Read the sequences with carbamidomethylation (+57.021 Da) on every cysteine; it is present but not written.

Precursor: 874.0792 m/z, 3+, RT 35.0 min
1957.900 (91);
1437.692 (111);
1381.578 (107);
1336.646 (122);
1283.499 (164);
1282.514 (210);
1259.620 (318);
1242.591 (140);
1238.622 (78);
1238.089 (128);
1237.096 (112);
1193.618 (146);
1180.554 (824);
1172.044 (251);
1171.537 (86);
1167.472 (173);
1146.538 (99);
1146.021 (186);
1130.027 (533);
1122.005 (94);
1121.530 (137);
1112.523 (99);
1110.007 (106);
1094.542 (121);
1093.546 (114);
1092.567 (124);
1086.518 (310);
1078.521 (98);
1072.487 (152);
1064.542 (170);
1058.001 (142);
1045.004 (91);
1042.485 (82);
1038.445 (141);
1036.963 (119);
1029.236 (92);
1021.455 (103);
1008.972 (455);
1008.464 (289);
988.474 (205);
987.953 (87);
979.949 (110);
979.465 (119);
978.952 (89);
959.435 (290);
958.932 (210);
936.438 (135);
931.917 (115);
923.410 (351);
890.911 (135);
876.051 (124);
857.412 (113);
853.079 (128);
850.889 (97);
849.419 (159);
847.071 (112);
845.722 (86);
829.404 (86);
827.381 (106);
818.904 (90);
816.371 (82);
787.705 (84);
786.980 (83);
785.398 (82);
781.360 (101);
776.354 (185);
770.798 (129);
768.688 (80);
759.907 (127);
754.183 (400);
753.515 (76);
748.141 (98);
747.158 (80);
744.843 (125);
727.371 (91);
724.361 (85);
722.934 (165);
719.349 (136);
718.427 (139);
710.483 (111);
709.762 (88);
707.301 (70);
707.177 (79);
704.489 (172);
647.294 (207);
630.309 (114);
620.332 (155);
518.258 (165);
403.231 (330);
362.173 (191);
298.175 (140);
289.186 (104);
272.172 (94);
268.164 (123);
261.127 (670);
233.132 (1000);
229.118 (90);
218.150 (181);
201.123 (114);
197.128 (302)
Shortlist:
1. M(+15.99)LTSGVVHRLEVDEDFEEDNAAK, probability 0.99
Mods: oxidation on M1
Calculated mass: 2619.2123 Da
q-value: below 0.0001
Taxon: Homo sapiens
Interpreted peaks: b2-CH4SO at 197.13; y2-NH3 at 201.12; y2 at 218.15; internal-EV at 229.12; a2 at 233.13; b2 at 261.13; y3 at 289.19; b3-CH4SO at 298.18; b3 at 362.17; y4 at 403.23; y5 at 518.26; b11(2+) at 620.33; y6 at 647.29; b13(2+) at 727.37; y7 at 776.35; b15(2+) at 849.42; y8 at 923.41; y16(2+) at 958.93; y16(2+) M+1 at 959.44; b17-NH3(2+) at 978.95; y17(2+) at 1008.46; y17(2+) M+1 at 1008.97; y9 at 1038.45; y18(2+) at 1058.00; y19(2+) at 1086.52; y20-NH3(2+) at 1121.53; y20(2+) at 1130.03; y10 at 1167.47; y21-H2O(2+) at 1171.54; y21-NH3(2+) at 1172.04; y21(2+) at 1180.55; y22(2+) at 1237.10; y11 at 1282.51; y12 at 1381.58

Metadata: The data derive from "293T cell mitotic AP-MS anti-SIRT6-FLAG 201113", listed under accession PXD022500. Sampled organism(s): Homo sapiens. The sample: strain: HEK293T; material: cells; treatment: paclitaxel (mitotic arrest); time: mitosis; medium: DMEM with 10% fetal bovine serum; extract: anti-FLAG immunoprecipitation, in-gel digest. Proteins were proteolysed with trypsin. The instrument in this experiment was Q Exactive HF; ions were fragmented by HCD.